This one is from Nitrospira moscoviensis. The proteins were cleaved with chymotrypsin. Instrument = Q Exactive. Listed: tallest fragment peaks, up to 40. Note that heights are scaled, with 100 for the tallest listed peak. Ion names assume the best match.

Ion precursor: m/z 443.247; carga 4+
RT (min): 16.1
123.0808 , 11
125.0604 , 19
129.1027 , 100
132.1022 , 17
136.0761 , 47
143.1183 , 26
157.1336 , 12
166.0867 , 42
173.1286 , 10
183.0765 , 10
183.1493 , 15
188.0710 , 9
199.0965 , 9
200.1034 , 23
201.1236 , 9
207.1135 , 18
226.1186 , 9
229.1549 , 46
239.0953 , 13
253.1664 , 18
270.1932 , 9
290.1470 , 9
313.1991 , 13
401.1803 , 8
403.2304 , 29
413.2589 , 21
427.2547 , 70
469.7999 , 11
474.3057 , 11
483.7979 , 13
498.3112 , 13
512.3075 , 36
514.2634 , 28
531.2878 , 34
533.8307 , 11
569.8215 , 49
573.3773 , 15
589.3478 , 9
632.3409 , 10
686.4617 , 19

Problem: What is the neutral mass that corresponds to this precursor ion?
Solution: The value is 1768.959 Da, the product of (m/z − 1.00728) and 4.

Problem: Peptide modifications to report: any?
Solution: No.

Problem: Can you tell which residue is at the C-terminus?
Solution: Leucine or isoleucine, L/I.

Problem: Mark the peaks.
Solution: b7^2+ 427.2547, b10^2+ 569.8215, b9^2+ 512.3075, y4 531.2878, y3 403.2304, y4-NH3 514.2634, b2-NH3 253.1664, y1 132.1022, b5^2+ 313.1991, b8^2+ 483.7979, y5 632.3409, b2 270.1932

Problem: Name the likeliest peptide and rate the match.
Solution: IRQARVELGDTQRDL (99%)

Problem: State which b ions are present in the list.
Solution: b2, b5, b7, b8, b9 and b10.